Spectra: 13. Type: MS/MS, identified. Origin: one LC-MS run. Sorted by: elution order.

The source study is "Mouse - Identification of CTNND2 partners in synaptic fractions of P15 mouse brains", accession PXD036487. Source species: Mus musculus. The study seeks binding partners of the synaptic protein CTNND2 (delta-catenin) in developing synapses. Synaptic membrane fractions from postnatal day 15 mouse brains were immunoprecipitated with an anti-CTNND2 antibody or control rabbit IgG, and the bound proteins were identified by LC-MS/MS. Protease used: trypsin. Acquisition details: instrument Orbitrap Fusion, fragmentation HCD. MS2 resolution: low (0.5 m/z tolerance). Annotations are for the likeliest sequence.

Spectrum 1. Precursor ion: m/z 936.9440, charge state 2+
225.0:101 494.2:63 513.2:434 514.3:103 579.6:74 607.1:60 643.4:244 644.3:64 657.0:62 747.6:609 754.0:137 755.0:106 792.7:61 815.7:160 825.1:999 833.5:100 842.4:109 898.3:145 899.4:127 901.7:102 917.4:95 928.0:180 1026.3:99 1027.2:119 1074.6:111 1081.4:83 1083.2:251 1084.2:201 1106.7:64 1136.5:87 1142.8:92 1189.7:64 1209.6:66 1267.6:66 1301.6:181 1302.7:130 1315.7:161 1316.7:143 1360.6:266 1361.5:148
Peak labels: 513.2 = y5 | 1209.6 = y12 | 747.6 = y15^2 +DLG | 825.1 = y17^2 +PG | 225.0 = b2 +SH | 494.2 = b5 +PGD | 607.1 = b6 +L | 1360.6 = b14 | 917.4 = a10 | 928.0 = parent-H2O^2 | 514.3 = y5 M+1 | 1361.5 = b14 M+1
Peptide: SHPGDLGPPSKDGDPSGPR, 0.90
Elemental formula: C78H121N25O29
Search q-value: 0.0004
Taxon: Mus musculus

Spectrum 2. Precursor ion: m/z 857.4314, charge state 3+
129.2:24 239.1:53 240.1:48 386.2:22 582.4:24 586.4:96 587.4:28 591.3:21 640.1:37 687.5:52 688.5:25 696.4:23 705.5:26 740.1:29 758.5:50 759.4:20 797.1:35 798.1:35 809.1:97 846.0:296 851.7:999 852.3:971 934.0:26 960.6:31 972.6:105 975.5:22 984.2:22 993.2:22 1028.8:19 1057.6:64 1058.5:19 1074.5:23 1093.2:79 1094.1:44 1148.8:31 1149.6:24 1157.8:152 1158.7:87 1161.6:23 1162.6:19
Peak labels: 586.4 = y5 | 687.5 = y6 +T | 758.5 = y7 +A | 960.6 = y9 +TT | 1074.5 = y10 +N | 1161.6 = y11 +S | 972.6 = y18^2 | 1093.2 = y21^2 +AGL | 1157.8 = y22^2 +E | 386.2 = b3 +QKE | 591.3 = b11^2 | 993.2 = b19^2 | 1148.8 = y22-H2O^2 | 239.1 = b2-H2O | 809.1 = b23^3 or y23-H2O^3 | 851.7 = parent-H2O^3 | 587.4 = y5 M+1 | 688.5 = y6 M+1 | 759.4 = y7 M+1 | 1162.6 = y11 M+1
Peptide: QKEAGLSQSHDDLSNTTATPSVRK, 0.99
Elemental formula: C105H176N34O41
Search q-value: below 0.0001

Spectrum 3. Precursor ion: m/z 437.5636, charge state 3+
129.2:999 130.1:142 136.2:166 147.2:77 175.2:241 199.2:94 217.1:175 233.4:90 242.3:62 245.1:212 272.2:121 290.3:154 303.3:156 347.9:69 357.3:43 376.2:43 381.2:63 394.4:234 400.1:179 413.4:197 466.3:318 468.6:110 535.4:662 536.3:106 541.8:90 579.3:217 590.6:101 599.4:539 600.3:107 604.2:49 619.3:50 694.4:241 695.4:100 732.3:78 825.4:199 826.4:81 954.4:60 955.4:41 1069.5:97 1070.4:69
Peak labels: 175.2 = y1 +R | 303.3 = y2 +K | 466.3 = y3 +Y | 579.3 = y4 +L | 290.3 = y4^2 | 694.4 = y5 +D | 347.9 = y5^2 | 825.4 = y6 +M | 413.4 = y6^2 | 954.4 = y7 +E | 1069.5 = y8 +D | 535.4 = y8^2 | 599.4 = y9^2 +K | 400.1 = y9^3 | 242.3 = b2 +LK | 732.3 = b6 | 136.2 = Y immonium | 695.4 = y5 M+1 | 826.4 = y6 M+1 | 955.4 = y7 M+1 | 1070.4 = y8 M+1
Peptide: LKDEMDLYKR, 0.99
Elemental formula: C57H95N15O18S
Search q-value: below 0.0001
Taxon: Mus musculus

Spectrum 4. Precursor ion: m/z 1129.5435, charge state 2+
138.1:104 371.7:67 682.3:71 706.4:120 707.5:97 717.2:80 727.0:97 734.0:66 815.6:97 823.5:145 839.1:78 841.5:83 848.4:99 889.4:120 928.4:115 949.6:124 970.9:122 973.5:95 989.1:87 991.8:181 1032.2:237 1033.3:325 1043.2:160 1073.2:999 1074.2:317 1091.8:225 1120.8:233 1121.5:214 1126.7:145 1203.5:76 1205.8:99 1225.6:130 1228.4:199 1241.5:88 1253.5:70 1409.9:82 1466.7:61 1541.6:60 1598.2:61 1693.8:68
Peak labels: 889.4 = y7 | 1203.5 = y10 +EGK | 823.5 = y14^2 | 1241.5 = b12 | 1541.6 = y13-NH3 | 682.3 = b7-H2O | 1120.8 = parent-H2O^2
Peptide: ALGLEESPEEEGKAREQEEK, 0.90
Elemental formula: C93H152N26O39
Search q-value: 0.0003
Taxon: Mus musculus

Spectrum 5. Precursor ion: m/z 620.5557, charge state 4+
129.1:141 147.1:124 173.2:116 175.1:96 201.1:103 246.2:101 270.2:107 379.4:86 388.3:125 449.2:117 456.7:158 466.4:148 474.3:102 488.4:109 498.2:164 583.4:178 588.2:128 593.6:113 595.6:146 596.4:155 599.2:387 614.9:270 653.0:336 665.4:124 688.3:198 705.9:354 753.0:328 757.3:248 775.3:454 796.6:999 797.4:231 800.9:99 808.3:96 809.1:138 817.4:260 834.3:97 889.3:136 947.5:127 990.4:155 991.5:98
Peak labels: 147.1 = y1 +K | 246.2 = y5^2 | 889.3 = y9 | 990.4 = y10 +T | 653.0 = y13^2 +NSI | 753.0 = y15^2 +SL | 796.6 = y16^2 +S | 688.3 = b6 | 775.3 = b7 +S | 388.3 = b7^2 | 488.4 = b9^2 +IS | 588.2 = b11^2 +SL | 757.3 = b7-H2O | 129.1 = a1 or y1-H2O | 665.4 = y7 or y20^3 | 991.5 = y10 M+1
Peptide: RQNSSDSISSLNSITSHSSIGSSK, 0.90
Elemental formula: C98H167N33O42
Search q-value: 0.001
Taxon: Mus musculus

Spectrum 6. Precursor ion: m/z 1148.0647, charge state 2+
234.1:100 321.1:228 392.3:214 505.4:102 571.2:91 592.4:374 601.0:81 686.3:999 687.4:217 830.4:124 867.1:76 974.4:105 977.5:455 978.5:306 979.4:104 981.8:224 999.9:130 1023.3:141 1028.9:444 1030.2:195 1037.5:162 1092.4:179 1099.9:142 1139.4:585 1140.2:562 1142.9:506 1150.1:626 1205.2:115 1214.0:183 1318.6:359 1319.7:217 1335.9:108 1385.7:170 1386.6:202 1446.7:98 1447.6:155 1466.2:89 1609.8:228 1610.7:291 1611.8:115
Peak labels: 234.1 = y2 +SK | 321.1 = y3 +S | 392.3 = y4 +A | 505.4 = y5 +L | 592.4 = y6 +S | 1318.6 = y15 | 1609.8 = y18 +GSF | 571.2 = b5 | 686.3 = b6 +D | 830.4 = b8 +GS | 977.5 = b9 +F | 1447.6 = y16-H2O | 1139.4 = parent-H2O^2 | 687.4 = b6 M+1 | 978.5 = b9 M+1 | 1319.7 = y15 M+1
Peptide: VSRVEDGSFPGGGNTGSVSLASSK, 0.90
Elemental formula: C95H155N29O37
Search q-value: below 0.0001
Taxon: Mus musculus

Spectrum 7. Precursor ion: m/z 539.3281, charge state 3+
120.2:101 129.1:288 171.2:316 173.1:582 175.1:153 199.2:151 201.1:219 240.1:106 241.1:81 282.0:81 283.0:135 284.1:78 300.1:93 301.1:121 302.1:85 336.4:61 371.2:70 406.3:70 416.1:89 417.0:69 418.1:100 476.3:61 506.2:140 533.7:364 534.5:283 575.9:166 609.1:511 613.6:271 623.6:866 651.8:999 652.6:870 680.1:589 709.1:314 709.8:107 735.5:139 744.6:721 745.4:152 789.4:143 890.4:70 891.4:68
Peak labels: 175.1 = y1 +R | 623.6 = y10^2 | 416.1 = y10^3 | 680.1 = y11^2 +L | 744.6 = y12^2 +E | 371.2 = b3 +KEL | 735.5 = y12-H2O^2 | 240.1 = b2-H2O | 533.7 = parent-H2O^3 | 120.2 = F immonium
Peptide: KELPLYARPIFLR, 0.90
Elemental formula: C78H126N20O17
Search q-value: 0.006
Taxon: Mus musculus

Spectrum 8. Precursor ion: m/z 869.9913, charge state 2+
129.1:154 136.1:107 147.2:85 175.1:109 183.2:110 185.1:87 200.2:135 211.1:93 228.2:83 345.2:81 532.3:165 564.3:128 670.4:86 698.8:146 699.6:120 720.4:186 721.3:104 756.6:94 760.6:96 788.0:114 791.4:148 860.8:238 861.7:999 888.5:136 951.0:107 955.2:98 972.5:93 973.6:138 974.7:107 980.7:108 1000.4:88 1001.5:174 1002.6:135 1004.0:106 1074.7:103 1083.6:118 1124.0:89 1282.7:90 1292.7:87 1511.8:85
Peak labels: 147.2 = y1 +K | 532.3 = y5 | 760.6 = y7 +LD | 888.5 = y8 +Q | 1001.5 = y9 +L | 670.4 = y12^2 +PQL | 698.8 = y13^2 +G | 1511.8 = y14 +D | 756.6 = y14^2 | 228.2 = b2 +QV | 129.1 = y1-H2O | 211.1 = b2-NH3 | 720.4 = b7-H2O | 200.2 = a2 | 860.8 = parent-H2O^2 | 1002.6 = y9 M+1
Peptide: QVDGPQLLQLDGSKLK, 0.99
Elemental formula: C76H131N21O25
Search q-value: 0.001
Taxon: Mus musculus

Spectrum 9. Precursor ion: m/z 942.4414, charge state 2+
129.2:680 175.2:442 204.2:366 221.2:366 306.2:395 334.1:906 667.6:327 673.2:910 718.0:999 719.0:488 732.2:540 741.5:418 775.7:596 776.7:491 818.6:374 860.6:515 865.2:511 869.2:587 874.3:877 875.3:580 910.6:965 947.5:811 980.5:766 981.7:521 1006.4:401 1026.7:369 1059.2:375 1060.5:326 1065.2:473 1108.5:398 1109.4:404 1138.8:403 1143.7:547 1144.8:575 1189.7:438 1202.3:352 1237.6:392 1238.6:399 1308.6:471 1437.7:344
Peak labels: 175.2 = y1 +R | 874.3 = y7 | 1108.5 = y9 +SF | 1237.6 = y10 +E | 1308.6 = y11 +A | 1437.7 = y12 +E | 869.2 = y14^2 +WL | 334.1 = b2 +FW | 306.2 = a2 | 875.3 = y7 M+1
Peptide: FWLEAESFHSTTWSR, 0.99
Elemental formula: C88H118N22O25
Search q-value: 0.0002
Taxon: Mus musculus

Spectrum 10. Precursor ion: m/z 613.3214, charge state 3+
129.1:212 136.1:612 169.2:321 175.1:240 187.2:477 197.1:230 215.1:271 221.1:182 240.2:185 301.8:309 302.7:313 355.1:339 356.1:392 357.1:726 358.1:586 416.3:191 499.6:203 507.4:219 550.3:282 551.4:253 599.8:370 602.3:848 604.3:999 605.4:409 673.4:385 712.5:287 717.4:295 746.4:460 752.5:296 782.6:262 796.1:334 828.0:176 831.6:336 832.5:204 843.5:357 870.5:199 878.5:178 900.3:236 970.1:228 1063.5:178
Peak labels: 175.1 = y1 +R | 602.3 = y6 | 301.8 = y6^2 | 673.4 = y7 +A | 843.5 = y9 +GL | 507.4 = y11^2 +AV | 215.1 = b2 +TI | 197.1 = b2-H2O | 878.5 = b9-H2O | 187.2 = a2 | 136.1 = Y immonium
Peptide: TIGSTYMAAVGLAPTAGTR, 0.90
Elemental formula: C79H132N22O26S
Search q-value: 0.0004
Taxon: Mus musculus

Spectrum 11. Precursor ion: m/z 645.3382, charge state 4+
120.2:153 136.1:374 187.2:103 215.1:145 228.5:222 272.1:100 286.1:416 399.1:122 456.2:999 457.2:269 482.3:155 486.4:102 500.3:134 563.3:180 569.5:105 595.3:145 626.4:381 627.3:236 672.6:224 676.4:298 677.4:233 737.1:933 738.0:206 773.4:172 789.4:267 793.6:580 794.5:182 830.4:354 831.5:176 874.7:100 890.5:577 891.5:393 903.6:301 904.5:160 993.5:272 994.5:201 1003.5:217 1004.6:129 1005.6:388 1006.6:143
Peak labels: 272.1 = y2 +PR | 456.2 = y4 +PS | 228.5 = y4^2 | 569.5 = y5 +L | 626.4 = y6 +G | 773.4 = y7 +F | 830.4 = y8 +G | 993.5 = y9 +Y | 486.4 = b8^2 | 672.6 = b11^2 +EEN | 737.1 = b12^2 +E | 793.6 = b13^2 +I | 903.6 = b15^2 +YG | 1005.6 = b17^2 +FG | 595.3 = b5-NH3 | 120.2 = F immonium | 136.1 = Y immonium | 457.2 = y4 M+1 | 831.5 = y8 M+1 | 994.5 = y9 M+1
Peptide: KTREPFVLEENEIYGFGLPSPR, 0.90
Elemental formula: C118H180N30O35
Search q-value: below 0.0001
Taxon: Mus musculus

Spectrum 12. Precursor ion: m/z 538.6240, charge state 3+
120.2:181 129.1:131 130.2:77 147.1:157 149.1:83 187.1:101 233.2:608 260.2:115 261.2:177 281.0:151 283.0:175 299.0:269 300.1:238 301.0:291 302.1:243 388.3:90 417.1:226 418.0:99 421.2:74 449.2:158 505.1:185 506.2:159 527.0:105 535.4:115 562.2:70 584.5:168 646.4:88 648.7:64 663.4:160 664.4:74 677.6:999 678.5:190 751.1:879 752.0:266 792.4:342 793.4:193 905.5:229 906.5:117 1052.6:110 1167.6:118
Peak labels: 147.1 = y1 +K | 260.2 = y2 +I | 388.3 = y3 +K | 535.4 = y4 +F | 663.4 = y5 +Q | 792.4 = y6 +E | 905.5 = y7 +I | 1052.6 = y8 +F | 527.0 = y8^2 | 1167.6 = y9 +D | 584.5 = y9^2 | 648.7 = y10^2 +E | 677.6 = y11^2 +G | 751.1 = y12^2 +F | 261.2 = b2 +IF | 562.2 = b5 +GED | 129.1 = y1-H2O | 646.4 = y5-NH3 | 233.2 = a2 | 120.2 = F immonium | 664.4 = y5 M+1 | 793.4 = y6 M+1 | 906.5 = y7 M+1
Peptide: IFGEDFIEQFKIK, 0.99
Elemental formula: C78H116N16O21
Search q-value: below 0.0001
Taxon: Mus musculus

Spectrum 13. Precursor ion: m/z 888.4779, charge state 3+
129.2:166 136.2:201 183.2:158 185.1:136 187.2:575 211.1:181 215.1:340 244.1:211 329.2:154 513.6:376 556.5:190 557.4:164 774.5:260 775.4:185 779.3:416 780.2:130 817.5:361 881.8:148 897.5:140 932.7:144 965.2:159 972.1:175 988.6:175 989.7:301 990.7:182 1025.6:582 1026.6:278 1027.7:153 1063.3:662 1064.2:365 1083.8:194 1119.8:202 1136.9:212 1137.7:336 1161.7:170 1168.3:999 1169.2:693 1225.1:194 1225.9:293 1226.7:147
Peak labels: 1025.6 = y9 | 513.6 = y9^2 | 817.5 = y14^2 | 932.7 = y16^2 +ET | 989.7 = y17^2 +N | 1063.3 = y18^2 +F | 1119.8 = y19^2 +I | 1168.3 = y20^2 +P | 779.3 = y20^3 | 1225.1 = y21^2 +N | 215.1 = b2 +TL | 329.2 = b3 +N | 129.2 = y1-H2O | 187.2 = a2 | 1026.6 = y9 M+1
Peptide: TLNPIFNETFQFSVPLAELAQRK, 0.90
Elemental formula: C123H191N31O35
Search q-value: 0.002